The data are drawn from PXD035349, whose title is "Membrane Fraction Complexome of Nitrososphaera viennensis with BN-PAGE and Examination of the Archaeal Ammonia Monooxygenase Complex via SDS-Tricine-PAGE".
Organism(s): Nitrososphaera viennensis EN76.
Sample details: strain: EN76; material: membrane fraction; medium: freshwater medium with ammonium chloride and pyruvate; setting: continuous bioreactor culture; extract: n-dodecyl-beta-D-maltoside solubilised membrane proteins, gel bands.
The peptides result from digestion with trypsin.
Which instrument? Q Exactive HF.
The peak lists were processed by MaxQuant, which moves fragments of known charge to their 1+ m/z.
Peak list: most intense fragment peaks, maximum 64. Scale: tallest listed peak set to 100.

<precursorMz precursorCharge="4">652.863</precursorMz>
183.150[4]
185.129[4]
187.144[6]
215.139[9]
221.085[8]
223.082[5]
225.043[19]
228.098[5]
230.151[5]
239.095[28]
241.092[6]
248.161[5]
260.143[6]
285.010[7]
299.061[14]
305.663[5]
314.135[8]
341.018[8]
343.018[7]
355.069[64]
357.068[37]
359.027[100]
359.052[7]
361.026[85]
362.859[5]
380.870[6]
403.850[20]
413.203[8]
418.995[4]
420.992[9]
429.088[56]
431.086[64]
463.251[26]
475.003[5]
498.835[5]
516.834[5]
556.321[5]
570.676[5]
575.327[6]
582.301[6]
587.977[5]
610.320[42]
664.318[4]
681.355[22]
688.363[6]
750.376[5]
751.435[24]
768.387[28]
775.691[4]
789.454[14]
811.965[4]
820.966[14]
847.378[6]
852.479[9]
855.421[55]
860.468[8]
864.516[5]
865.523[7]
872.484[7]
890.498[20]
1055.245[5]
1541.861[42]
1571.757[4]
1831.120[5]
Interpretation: MKTTLTLTPLKPTDVLSSAFGGTTK
Confidence in the match: almost certain
Monoisotopic mass: 2607.4193 Da
Intensity explained: 31%
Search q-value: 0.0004
Neutral mass: 2607.423 Da
Stretches of unproven order: M1-K2, T3-L5, T6-L7, P9-D14, G21-T23, T24-K25
Assigned peaks: y2-H2O 230.151, y2 248.161, b2 260.143, y6^2 305.663, internal PTD 314.135, internal PTDV 413.203, y5 463.251, b5 575.327, y6 610.320, y7 681.355, y8-H2O 750.376, y8 768.387, b7 789.454, b15-H2O^2 811.965, b15^2 820.966, y9 855.421, b8-H2O 872.484, b8 890.498, b14 1541.861